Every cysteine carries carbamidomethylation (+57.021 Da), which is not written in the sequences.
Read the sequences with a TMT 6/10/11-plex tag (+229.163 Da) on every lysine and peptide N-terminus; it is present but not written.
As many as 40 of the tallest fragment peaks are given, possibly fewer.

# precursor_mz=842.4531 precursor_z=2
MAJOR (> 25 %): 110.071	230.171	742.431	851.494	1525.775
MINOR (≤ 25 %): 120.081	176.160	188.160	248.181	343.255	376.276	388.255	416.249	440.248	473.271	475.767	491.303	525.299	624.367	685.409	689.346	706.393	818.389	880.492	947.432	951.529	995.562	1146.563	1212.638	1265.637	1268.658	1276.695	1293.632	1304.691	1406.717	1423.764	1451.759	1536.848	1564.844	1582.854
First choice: WGTDEEKFIT
Est. probability: 99%
Modifications: only the fixed ones | Calculated monoisotopic mass: 1682.8921 Da | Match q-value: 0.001 | Protein match: Annexin A5 (ANXA5, P08758) | Protein positions: 187-196 | Organism: Homo sapiens | Measured neutral mass: 1682.892 Da | Peptide ends: one end was not made by the enzyme | Stretches of unproven order: T3-D4
Fragment annotation: 120.081 imm F | 230.171 tag ion | 388.255 a1 | 416.249 b1 | 473.271 b2 | 689.346 b4 | 818.389 b5 | 947.432 b6 | 995.562 y6 | 1268.658 y9 | 1276.695 a7 | 1304.691 b7 | 1423.764 a8 | 1451.759 b8 | 1536.848 a9 | 1564.844 b9

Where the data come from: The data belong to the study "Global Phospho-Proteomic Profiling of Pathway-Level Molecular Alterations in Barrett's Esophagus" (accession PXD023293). The sample derives from Homo sapiens. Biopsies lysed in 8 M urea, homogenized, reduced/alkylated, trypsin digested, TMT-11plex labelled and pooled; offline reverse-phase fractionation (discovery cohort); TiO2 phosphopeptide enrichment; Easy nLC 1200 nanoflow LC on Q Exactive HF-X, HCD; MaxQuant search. Experimental condition: material: esophageal biopsy; multiplexed: Barrett's esophagus, paired adjacent normal and non-Barrett's control biopsies. Digest: trypsin. The instrument in this experiment was Q Exactive HF-X. Multiply charged fragments may be listed at their singly charged m/z, since the data were charge-deconvoluted.